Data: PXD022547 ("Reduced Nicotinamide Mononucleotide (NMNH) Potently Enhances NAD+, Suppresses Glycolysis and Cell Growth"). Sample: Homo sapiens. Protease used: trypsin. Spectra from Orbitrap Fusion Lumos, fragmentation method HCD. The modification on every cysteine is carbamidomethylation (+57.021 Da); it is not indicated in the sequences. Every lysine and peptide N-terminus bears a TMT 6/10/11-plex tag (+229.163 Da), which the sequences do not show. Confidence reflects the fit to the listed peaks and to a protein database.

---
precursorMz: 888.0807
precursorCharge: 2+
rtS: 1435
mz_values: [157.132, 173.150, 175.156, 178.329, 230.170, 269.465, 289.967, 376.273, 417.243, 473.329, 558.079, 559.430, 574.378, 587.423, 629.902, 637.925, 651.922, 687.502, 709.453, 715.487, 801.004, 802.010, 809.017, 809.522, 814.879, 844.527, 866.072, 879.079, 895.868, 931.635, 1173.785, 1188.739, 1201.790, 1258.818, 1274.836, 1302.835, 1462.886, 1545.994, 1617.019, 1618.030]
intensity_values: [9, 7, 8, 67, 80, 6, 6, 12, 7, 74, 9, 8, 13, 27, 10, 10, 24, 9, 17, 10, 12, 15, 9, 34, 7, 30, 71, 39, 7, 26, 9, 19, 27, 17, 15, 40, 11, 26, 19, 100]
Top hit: KQEKTPK 0.99
Monoisotopic mass: 1774.1488 Da
Intensity explained: 47%
Residues the ladder does not order: none
Peak assignments: y1 at 376.273, y2 at 473.329, y3 at 574.378, y4 at 931.635, y6 at 1188.739, b1 at 587.423, b2 at 715.487, b3 at 844.527, b4 at 1201.790, b5 at 1302.835, b5^2+ at 651.922, a1 at 559.430, a5 at 1274.836, prec-H2O^2+ at 879.079, intact tag at 230.170